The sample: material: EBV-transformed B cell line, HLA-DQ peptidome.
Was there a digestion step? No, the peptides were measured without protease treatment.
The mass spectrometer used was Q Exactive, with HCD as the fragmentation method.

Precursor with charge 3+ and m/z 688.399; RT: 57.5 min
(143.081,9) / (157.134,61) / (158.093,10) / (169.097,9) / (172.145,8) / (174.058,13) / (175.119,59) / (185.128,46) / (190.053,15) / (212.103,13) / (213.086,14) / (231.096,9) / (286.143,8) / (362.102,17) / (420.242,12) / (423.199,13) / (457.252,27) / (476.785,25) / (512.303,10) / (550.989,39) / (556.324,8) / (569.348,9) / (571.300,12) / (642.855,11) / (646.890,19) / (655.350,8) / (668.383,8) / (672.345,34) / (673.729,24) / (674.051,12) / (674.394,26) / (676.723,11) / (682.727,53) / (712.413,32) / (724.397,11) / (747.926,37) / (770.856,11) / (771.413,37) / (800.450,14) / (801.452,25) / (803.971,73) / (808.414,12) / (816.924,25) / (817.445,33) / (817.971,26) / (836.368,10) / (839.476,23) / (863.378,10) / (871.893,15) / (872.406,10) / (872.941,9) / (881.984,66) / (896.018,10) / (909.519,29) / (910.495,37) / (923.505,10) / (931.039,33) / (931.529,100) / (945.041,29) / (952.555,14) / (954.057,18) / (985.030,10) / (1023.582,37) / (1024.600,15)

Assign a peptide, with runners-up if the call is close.
* AIVERAAQLAIRVTNPNAR, probability 0.99

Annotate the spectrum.
175.119 -> y_1, 457.252 -> y_4, 571.300 -> y_5, 672.345 -> y_6, 771.413 -> y_7, 556.324 -> y_10++, 712.413 -> y_13++, 747.926 -> y_14++, 185.128 -> b_2, 569.348 -> b_5, 839.476 -> b_8, 420.242 -> b_8++, 952.555 -> b_9, 476.785 -> b_9++, 1023.582 -> b_10, 512.303 -> b_10++, 646.890 -> b_12++, 803.971 -> b_15++, 909.519 -> b_17++, 945.041 -> b_18++, 158.093 -> y_1-NH3, 910.495 -> y_8-NH3, 668.383 -> y_12-NH3++, 881.984 -> y_16-NH3++, 931.039 -> y_17-H2O++, 931.529 -> y_17-NH3++, 157.134 -> a_2, 682.727 -> prec-NH3+++, 143.081 -> int AA, 212.103 -> int NP

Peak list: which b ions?
b2, b5, b8, b9, b10, b12, b15, b17 and b18.

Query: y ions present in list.
y1, y4, y5, y6, y7, y10, y13 and y14.

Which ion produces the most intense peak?
The peak at m/z 931.529 belongs to y_17-NH3++, i.e. the last 17 residues (VERAAQLAIRVTNPNAR), charge 2+ after loss of ammonia.

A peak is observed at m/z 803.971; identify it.
The m/z 803.971 peak is b_15++, meaning the first 15 residues (AIVERAAQLAIRVTN), charge 2+.